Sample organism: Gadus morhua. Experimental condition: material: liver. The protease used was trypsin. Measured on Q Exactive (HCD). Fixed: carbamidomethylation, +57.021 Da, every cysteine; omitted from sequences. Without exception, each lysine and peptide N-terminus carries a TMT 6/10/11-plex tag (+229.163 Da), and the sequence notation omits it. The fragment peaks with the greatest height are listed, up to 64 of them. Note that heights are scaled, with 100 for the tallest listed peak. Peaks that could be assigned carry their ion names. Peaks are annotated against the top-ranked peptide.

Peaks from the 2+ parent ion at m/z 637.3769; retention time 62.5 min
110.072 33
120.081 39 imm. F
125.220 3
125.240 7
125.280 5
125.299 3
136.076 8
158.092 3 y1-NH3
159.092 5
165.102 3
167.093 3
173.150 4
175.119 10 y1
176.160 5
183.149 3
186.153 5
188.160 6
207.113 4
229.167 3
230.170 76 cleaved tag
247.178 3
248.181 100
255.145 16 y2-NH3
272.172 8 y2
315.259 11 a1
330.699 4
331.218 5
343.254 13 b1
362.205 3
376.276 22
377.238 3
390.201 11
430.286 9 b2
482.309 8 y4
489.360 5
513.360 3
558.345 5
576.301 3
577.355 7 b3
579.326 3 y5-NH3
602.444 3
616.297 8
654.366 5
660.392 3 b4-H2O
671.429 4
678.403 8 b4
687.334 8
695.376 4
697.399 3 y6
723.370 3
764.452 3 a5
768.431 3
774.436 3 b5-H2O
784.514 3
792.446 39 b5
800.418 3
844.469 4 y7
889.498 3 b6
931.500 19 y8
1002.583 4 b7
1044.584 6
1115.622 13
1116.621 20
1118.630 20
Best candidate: ISFTNPLPR (99%)
PTMs: only the fixed ones
Chemical formula: C56[13C]4H97N14[15N]O15
Matched intensity: 44%
Bond coverage: 8 of 8
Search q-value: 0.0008
Observed mass: 1272.739 Da